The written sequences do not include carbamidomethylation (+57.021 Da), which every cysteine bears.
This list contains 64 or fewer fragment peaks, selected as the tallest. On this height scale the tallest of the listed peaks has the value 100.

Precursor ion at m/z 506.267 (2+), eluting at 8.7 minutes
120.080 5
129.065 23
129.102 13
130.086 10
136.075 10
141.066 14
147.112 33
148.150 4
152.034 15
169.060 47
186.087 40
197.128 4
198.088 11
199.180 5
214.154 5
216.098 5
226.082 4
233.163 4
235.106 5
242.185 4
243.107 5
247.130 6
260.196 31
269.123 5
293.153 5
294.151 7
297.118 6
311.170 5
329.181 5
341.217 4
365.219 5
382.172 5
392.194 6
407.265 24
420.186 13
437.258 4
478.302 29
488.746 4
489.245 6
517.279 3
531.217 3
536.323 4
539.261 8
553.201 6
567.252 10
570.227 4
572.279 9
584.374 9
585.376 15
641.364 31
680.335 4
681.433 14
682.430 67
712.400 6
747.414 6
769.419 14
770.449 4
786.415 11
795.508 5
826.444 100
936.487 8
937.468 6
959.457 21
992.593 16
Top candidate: GQGGAYAFLK (very high)
Modified residues: none
Formula: C47H70N12O13
Theoretical neutral mass: 1010.5185 Da
Bonds covered: 8 of 9
Neutral mass: 1010.519 Da
Order not shown by the fragments: G1-Q2
Ions assigned: 826.444 is y8 | 169.060 is b2-NH3 | 186.087 is b2 | 147.112 is y1 | 260.196 is y2 | 641.364 is y5 | 478.302 is y4 | 407.265 is y3 | 129.065 is GA internal | 769.419 is y7 | 129.102 is y1-H2O | 136.075 is immonium Y | 130.086 is y1-NH3 | 712.400 is y6 | 937.468 is y9-NH3 | 120.080 is immonium F | 243.107 is b3 | 382.172 is YAF internal | 235.106 is AY internal | 242.185 is y2-H2O | 226.082 is b3-NH3

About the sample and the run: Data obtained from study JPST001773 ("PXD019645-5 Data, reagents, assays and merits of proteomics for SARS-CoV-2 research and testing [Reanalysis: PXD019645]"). Deep-scale proteomes of cell line models used in SARS-CoV-2 research (Calu-3, Caco-2, ACE2-transfected A549, Vero E6) and proteome changes upon viral infection of Vero E6 cells, reanalysed here. Proteins were proteolysed with trypsin. Data were collected on Orbitrap Fusion Lumos.